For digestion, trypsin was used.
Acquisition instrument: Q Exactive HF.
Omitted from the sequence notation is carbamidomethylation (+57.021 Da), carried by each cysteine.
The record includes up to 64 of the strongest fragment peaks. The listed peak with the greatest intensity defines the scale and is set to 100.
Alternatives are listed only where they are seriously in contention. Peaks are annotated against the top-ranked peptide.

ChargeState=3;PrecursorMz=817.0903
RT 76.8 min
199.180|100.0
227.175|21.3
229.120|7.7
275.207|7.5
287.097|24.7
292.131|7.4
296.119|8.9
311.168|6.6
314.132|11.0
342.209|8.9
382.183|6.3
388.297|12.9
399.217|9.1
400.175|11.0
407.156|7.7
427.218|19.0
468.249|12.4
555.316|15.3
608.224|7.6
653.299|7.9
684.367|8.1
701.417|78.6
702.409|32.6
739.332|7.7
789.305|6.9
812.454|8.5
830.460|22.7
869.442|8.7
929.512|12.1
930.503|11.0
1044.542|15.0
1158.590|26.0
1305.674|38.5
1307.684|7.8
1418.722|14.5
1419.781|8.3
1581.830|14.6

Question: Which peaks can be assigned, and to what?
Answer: {"275.207": "y2 +KK", "388.297": "y3 +L", "701.417": "y6 +PSE", "830.460": "y7 +E", "929.512": "y8 +V", "1044.542": "y9 +D", "1158.590": "y10 +N", "1305.674": "y11 +F", "1581.830": "y13 +YL", "227.175": "b2 +LI", "342.209": "b3 +D", "399.217": "b4 +G", "812.454": "y7-H2O", "199.180": "a2", "229.120": "internal ID", "287.097": "internal DGN", "292.131": "internal GAY", "314.132": "internal EPS", "427.218": "internal PSEL", "555.316": "internal PSELK"}

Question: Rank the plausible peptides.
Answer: {"LIDGNLNGAYLFNDVEPSELKK": "very strong"}